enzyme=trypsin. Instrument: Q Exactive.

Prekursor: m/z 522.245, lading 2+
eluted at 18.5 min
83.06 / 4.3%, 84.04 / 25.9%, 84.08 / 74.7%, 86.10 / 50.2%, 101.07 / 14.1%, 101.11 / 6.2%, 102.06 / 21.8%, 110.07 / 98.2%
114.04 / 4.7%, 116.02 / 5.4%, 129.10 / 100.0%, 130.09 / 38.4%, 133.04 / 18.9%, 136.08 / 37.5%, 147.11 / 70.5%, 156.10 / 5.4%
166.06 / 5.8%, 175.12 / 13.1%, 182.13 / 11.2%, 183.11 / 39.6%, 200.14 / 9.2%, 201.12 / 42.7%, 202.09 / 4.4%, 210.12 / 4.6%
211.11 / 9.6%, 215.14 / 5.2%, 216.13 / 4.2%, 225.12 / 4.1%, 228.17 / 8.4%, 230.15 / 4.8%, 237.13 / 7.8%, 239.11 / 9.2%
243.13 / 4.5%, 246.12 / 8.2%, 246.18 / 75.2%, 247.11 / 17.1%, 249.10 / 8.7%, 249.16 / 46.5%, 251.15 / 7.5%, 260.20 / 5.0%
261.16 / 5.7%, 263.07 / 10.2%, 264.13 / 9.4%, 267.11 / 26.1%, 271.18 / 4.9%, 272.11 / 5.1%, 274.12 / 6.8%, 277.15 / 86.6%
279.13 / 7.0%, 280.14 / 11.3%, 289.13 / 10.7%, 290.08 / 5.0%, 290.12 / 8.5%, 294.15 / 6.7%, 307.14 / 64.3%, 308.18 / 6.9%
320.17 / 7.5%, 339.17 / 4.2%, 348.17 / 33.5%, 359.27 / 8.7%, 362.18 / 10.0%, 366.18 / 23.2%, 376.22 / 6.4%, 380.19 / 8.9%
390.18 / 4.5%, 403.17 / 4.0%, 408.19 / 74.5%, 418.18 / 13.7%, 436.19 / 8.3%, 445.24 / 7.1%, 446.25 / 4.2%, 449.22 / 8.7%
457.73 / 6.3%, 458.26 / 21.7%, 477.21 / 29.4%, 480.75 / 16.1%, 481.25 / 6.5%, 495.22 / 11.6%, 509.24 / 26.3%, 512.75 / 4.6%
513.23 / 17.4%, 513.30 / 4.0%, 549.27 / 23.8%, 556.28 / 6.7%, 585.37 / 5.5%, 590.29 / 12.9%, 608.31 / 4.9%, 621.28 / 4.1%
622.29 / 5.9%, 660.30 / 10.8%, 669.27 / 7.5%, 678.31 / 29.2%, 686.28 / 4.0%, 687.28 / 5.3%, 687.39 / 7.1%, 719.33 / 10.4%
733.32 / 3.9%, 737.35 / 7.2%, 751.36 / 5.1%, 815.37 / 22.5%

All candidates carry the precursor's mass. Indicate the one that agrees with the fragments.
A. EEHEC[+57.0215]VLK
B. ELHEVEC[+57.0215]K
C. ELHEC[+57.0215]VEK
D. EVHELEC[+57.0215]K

D fits best.

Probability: 0.99
Fragment matches: 147.11 [y1+], 307.14 [y2+], 436.19 [y3+], 549.27 [y4+], 678.31 [y5+], 815.37 [y6+], 408.19 [y6++], 457.73 [y7++], 366.18 [b3+], 495.22 [b4+], 608.31 [b5+], 737.35 [b6+], 129.10 [y1-H2O+], 130.09 [y1-NH3+], 289.13 [y2-H2O+], 290.12 [y2-NH3+], 418.18 [y3-H2O+], 660.30 [y5-H2O+], 211.11 [b2-H2O+], 348.17 [b3-H2O+], 477.21 [b4-H2O+], 590.29 [b5-H2O+], 719.33 [b6-H2O+], 102.06 [a1+], 201.12 [a2+], 215.14 [internal EL-CO], 225.12 [internal EL-H2O], 237.13 [internal VH], 239.11 [internal HE-CO], 243.13 [internal EL], 249.10 [internal HE-H2O], 267.11 [internal HE], 290.08 [internal EC[+57.0215]], 362.18 [internal HEL-H2O], 380.19 [internal HEL], 403.17 [internal LEC[+57.0215]], 509.24 [internal HELE], 84.04 [E-H2O immonium], 84.08 [K-NH3 immonium], 86.10 [L/I immonium], 101.11 [K immonium], 110.07 [H immonium], 133.04 [C(cam) immonium]